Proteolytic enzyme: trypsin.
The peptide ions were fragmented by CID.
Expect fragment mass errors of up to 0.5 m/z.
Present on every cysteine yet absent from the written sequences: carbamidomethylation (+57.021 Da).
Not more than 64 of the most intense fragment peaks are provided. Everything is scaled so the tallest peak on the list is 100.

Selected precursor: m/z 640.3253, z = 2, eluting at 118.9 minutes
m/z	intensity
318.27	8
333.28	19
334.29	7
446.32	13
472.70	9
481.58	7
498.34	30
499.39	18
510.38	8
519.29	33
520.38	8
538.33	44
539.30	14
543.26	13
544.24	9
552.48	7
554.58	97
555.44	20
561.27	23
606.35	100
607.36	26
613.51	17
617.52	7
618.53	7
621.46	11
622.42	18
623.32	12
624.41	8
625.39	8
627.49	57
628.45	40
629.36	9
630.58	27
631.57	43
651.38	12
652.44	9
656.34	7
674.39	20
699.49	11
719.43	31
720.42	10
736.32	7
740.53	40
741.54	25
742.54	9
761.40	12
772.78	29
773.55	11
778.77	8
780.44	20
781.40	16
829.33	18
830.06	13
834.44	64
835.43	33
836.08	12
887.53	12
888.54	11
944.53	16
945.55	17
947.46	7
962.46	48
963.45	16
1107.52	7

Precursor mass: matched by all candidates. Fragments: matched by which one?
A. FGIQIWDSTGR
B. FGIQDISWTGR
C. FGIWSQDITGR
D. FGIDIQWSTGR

Answer B: FGIQDISWTGR. Matches (b and y ions) = 8 for A, 14 for B, 10 for C and 8 for D.

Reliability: firm
Fragment annotation: b3 = 318.27, y3 = 333.28, b4 = 446.32, y4 = 519.29, y4 M+1 = 520.38, y9^2 = 538.33, b5-H2O = 543.26, b5 = 561.27, y5 = 606.35, y5 M+1 = 607.36, prec-H2O^2 = 631.57, b6-H2O = 656.34, b6 = 674.39, y6 = 719.43, y6 M+1 = 720.42, b7 = 761.40, y7 = 834.44, y7 M+1 = 835.43, y8-H2O = 944.53, b8 = 947.46, y8 = 962.46, y8 M+1 = 963.45